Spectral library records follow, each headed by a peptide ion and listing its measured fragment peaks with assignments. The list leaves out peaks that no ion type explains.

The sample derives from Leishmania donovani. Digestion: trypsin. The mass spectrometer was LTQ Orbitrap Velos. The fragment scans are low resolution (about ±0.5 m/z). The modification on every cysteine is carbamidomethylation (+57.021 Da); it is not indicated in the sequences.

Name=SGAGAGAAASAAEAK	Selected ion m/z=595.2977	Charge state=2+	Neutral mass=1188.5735
m/z,intensidad,asignación
216.04,0.07,b3
218.19,0.10,y2
326.14,0.32,b5-H2O
344.12,0.14,b5
383.20,0.25,b6-H2O
418.27,0.13,y4
454.21,0.37,b7-H2O
472.26,0.14,b7
489.37,0.08,y5
523.41,0.13,y13++
525.34,0.22,b8-H2O
543.26,0.19,b8
647.38,0.42,y7
683.34,0.08,b10-H2O
718.38,0.81,y8
843.48,0.06,b12
846.45,1.00,y10
917.56,0.19,y11
972.60,0.10,b13
974.45,0.35,y12
1043.51,0.08,b14
Conf.: 99%

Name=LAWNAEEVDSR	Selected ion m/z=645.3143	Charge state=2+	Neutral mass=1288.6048
m/z,intensidad,asignación
244.15,0.30,y2-H2O
262.13,0.53,y2
303.15,0.75,y5++
371.29,0.22,b3
377.11,0.38,y3
468.22,0.18,b4-NH3
476.22,0.38,y4
485.23,0.21,b4
553.41,0.22,y9++
556.33,0.42,b5
605.35,0.95,y5
734.28,1.00,y6
805.35,0.81,y7
919.43,0.74,y8
920.45,0.18,y8 M+1
1028.57,0.22,b9
1105.51,0.17,y9
Conf.: 99%

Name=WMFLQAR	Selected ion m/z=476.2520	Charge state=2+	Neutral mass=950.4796
m/z,intensidad,asignación
246.22,0.06,y2
290.03,0.31,a2
318.06,0.24,b2
374.12,0.11,y3
487.29,0.33,y4
560.31,0.03,b4-H2O
578.29,0.02,b4
634.41,1.00,y5
765.43,0.10,y6
Conf.: 99%

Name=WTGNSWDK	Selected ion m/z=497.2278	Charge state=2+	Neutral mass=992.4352
m/z,intensidad,asignación
147.11,0.05,y1
260.15,0.07,a2
262.09,0.28,y2
442.20,0.04,b4-NH3
448.26,0.13,y3
459.15,0.05,b4
529.23,0.11,b5-NH3
535.19,0.11,y4
649.34,0.08,y5
689.27,0.06,y6-NH3
706.36,1.00,y6
715.26,0.07,b6-NH3
732.34,0.11,b6
807.35,0.32,y7
829.30,0.09,b7-H2O
847.36,0.10,b7
Conf.: 99%

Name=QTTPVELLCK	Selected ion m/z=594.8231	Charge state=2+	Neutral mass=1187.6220
m/z,intensidad,asignación
212.04,0.14,b2-H2O
230.16,0.13,b2
307.14,0.32,y2
313.12,0.08,b3-H2O
420.25,0.36,y3
429.73,0.20,y7++
510.34,0.22,b5-NH3
533.33,0.83,y4
638.40,0.09,b6-H2O
639.25,0.18,b6-NH3
645.35,0.09,y5-NH3
662.31,0.70,y5
751.49,0.11,b7-H2O
752.38,0.16,b7-NH3
761.44,0.13,y6
858.48,1.00,y7
864.57,0.32,b8-H2O
959.55,0.38,y8
1042.54,0.23,b9
Conf.: 99%